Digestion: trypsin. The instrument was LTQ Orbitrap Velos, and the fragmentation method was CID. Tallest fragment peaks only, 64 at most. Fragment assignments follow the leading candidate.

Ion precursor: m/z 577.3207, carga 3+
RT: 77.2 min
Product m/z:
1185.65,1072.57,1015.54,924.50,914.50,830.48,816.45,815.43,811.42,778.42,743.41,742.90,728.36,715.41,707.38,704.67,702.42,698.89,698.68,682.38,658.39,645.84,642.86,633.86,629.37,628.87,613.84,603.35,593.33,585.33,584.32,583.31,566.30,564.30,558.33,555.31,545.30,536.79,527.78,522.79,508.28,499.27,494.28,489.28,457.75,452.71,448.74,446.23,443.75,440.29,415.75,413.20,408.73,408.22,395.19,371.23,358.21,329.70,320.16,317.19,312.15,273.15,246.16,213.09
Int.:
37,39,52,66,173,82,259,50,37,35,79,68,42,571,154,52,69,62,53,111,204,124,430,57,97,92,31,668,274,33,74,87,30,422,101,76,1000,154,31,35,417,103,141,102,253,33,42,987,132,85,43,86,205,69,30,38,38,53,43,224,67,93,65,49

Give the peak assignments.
{"y2 +AR": 246.16, "y3 +A": 317.19, "y4 +E": 446.23, "y5 +V": 545.30, "y5^2+": 273.15, "y6 +L": 658.39, "y6^2+": 329.70, "y7 +G": 715.41, "y7^2+": 358.21, "y8 +T": 816.45, "y8^2+": 408.73, "y11^2+ +PDV": 564.30, "y12^2+ +Y": 645.84, "b4": 440.29, "b5 +Y": 603.35, "b7 +PD": 815.43, "b7^2+": 408.22, "b8 +V": 914.50, "b8^2+": 457.75, "b9 +T": 1015.54, "b9^2+": 508.28, "b10 +G": 1072.57, "b10^2+": 536.79, "b11 +L": 1185.65, "b11^2+": 593.33, "b12^2+ +V": 642.86, "b13^2+ +E": 707.38, "b14^2+ +A": 742.90, "b15^2+ +A": 778.42, "b5-H2O": 585.33, "b8-H2O^2+": 448.74, "b9-H2O^2+": 499.27, "b10-H2O^2+": 527.78, "b11-H2O^2+": 584.32, "b12-H2O^2+": 633.86, "internal PD": 213.09, "internal PDV": 312.15, "internal VTGL": 371.23, "internal PDVT": 413.20, "internal PDVTGL": 583.31, "b14^2+ M+1": 743.41}

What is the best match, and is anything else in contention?
PKTLYPDVTGLVEAAR
P(correct): 0.99

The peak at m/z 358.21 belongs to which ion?
The peak at m/z 358.21 is the ion y7^2+, which here means the last 7 residues (GLVEAAR), charge 2+.